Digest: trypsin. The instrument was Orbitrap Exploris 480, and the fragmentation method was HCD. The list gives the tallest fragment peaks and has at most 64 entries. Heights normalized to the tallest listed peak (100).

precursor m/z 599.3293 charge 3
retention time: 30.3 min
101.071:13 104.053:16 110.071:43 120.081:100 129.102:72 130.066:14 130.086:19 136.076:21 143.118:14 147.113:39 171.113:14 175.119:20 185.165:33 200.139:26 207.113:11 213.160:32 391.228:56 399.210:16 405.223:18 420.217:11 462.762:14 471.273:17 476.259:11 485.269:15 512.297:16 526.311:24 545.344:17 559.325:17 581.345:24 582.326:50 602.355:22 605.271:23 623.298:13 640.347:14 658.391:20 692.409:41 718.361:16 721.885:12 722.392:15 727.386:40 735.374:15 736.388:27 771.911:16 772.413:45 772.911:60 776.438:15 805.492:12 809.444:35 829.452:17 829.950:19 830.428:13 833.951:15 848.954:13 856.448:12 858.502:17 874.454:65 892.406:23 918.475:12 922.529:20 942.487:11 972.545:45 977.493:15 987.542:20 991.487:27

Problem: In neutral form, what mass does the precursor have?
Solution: Subtract 1.00728 from the m/z and multiply the result by 3: 1794.966 Da.

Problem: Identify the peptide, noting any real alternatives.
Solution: AALRNPWIFSQLHSR, 0.99

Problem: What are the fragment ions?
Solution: 120.081 (Imm-F) | 874.454 (y7) | 110.071 (Imm-H) | 727.386 (y6) | 809.444 (b7) | 526.311 (b5) | 987.542 (y8) | 922.529 (b8) | 175.119 (y1) | 405.223 (b7++) | 512.297 (y4) | 399.210 (y3) | 485.269 (y8-H2O++) | 640.347 (y5) | 101.071 (Imm-Q) | 856.448 (y7-H2O)

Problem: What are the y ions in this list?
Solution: y1, y3, y4, y5, y6, y7 and y8.

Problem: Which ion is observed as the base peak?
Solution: What appears at m/z 120.081 is Imm-F, namely the immonium ion of phenylalanine.